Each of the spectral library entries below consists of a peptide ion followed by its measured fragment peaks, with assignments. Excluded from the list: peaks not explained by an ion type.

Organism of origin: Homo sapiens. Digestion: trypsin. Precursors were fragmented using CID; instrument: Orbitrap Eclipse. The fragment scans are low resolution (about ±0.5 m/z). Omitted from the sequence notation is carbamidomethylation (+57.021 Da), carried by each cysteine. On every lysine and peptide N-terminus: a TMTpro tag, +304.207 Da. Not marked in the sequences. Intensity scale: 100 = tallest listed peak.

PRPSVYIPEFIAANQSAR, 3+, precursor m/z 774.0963
502.9 : 68% <b(6)^2>
558.6 : 14% <b(2)>
559.5 : 92% <b(7)^2>
575.4 : 20% <y(5)>
602.5 : 42% <y(11)^2>
646.4 : 44% <y(6)>
672.5 : 60% <b(9)^2>
717.5 : 80% <y(7)>
718.7 : 9% <y(7) M+1>
746.0 : 45% <b(10)^2>
802.6 : 19% <b(11)^2>
830.6 : 30% <y(8)>
838.1 : 25% <b(12)^2>
977.6 : 39% <y(9)>
978.5 : 9% <y(9) M+1>
1004.8 : 31% <b(6)>
1106.7 : 15% <y(10)>
1117.9 : 88% <b(7)>
1203.8 : 100% <y(11)>
1204.7 : 10% <y(11) M+1>
1344.0 : 13% <b(9)>
1344.8 : 8% <b(9) M+1>
Posterior probability: 0.99